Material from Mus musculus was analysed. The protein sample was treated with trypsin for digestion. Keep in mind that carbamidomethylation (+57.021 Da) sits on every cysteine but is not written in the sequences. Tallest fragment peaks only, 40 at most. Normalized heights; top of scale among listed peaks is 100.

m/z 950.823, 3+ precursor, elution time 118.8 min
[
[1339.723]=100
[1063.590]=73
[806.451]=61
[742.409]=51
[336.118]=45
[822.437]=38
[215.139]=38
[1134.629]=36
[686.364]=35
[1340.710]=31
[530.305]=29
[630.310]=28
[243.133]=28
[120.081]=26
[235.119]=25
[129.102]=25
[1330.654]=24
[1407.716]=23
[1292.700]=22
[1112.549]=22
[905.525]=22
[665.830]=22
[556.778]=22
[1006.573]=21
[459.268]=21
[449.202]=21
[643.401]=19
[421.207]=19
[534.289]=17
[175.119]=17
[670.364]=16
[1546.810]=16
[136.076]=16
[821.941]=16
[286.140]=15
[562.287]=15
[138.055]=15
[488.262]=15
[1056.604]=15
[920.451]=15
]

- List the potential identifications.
  RFPSPTPTNNFALDGTAGTVYLAAVNR
Match probability: 0.99

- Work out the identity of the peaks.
  F immonium 120.081 | Y immonium 136.076 | y1 175.119 | int SPT 286.140 | int GTVY 421.207 | y4 459.268 | b4 488.262 | y5 530.305 | b10²⁺ 556.778 | b11²⁺ 630.310 | b12²⁺ 665.830 | b6 686.364 | y7 806.451 | y8 905.525 | y9 1006.573 | y10 1063.590 | b10 1112.549 | y11 1134.629 | y13 1292.700 | b12 1330.654 | y14 1407.716

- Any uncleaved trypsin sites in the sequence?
  The number of missed sites is 1: after R1.

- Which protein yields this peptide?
  Plexin-D1 (Plxnd1, Q3UH93), residues 54 to 80.

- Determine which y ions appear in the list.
  y1, y4, y5, y7, y8, y9, y10, y11, y13 and y14.

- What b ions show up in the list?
  b4, b6, b10, b11 and b12.